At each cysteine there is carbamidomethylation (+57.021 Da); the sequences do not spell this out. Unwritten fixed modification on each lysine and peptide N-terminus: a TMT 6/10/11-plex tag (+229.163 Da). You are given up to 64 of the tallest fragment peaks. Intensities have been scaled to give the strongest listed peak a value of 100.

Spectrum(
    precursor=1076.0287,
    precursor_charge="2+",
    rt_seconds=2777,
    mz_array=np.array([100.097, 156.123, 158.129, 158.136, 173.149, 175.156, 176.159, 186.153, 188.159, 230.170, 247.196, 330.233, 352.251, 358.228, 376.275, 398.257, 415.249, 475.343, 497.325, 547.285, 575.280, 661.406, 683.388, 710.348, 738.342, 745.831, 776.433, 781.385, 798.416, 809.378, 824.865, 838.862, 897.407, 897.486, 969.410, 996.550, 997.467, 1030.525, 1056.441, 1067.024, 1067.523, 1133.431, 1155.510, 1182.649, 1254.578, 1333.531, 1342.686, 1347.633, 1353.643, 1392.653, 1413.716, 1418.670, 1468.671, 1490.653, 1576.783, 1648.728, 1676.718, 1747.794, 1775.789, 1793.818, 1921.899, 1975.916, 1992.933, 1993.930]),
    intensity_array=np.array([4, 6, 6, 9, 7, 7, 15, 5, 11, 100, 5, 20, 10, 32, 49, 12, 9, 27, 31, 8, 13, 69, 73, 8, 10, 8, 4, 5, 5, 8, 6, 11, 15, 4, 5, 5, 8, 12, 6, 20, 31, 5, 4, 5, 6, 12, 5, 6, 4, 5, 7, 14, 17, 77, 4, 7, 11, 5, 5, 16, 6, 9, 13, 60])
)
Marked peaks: 230.170 intact tag, 330.233 a1, 358.228 b1, 376.275 y1, 415.249 b2, 475.343 y2, 547.285 a3, 575.280 b3, 661.406 y4, 710.348 a4, 738.342 b4, 781.385 y5-17, 798.416 y5, 809.378 b5, 897.486 y6, 969.410 b6, 996.550 y7, 1056.441 b7, 1067.024 prec-18^2, 1067.523 prec-17^2, 1155.510 b8, 1182.649 y9, 1254.578 b9, 1342.686 y10, 1353.643 b10, 1413.716 y11, 1490.653 b11, 1576.783 y12, 1648.728 a13, 1676.718 b13, 1747.794 a14, 1775.789 b14, 1793.818 y14
Matches:
1. QGCYACSVVVDGEVK + a sodium ion in place of a proton (+21.982 Da) (site open): 90%
Taxon: Mus musculus; Measured neutral mass: 2150.043 Da

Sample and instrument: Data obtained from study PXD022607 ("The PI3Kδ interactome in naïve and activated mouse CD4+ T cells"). Origin (species): Mus musculus. Recorded for this sample: material: CD4+ T cell blasts; extract: streptavidin affinity purification; mixed: p110δ-AviTag vs control pull-down, unstimulated vs TCR-stimulated. The digesting enzyme was trypsin. MS2 spectra: HCD, acquired on Q Exactive Plus.